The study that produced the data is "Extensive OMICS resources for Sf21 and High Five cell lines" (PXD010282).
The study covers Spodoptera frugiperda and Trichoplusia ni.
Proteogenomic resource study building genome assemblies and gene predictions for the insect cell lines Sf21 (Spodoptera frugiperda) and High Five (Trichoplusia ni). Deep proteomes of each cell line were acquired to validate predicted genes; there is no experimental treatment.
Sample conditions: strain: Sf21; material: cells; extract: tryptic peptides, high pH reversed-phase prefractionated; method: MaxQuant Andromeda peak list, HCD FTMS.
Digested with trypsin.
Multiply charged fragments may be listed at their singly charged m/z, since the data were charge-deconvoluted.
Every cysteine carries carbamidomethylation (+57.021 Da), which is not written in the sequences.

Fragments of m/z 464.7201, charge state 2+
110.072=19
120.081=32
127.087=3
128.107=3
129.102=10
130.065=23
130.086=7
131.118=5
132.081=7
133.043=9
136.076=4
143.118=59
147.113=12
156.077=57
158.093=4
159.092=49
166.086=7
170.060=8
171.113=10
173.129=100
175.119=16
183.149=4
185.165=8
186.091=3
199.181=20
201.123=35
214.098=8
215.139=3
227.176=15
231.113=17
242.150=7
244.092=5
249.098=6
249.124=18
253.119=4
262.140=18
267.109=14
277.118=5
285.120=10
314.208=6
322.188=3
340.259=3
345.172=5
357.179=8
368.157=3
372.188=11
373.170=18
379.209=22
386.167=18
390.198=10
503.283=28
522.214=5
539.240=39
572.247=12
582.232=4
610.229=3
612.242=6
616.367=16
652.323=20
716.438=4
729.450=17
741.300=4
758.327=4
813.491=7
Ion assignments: y1 at 175.12, y2 at 322.19, y3 at 379.21, y4 at 539.24, y5 at 652.32, b2 at 277.12, b3 at 390.20, y1-NH3 at 158.09, y4-NH3 at 522.21, b3-H2O at 372.19, a2 at 249.12, Imm-F at 120.08, Imm-C(cam) at 133.04
Proposed sequence: EFLCGFR (very strong)
PTMs: only the fixed ones | Theoretical neutral mass: 927.4273 Da | Explained intensity: 21% | Bonds covered: 5 of 6 | Stretches of unproven order: E1-F2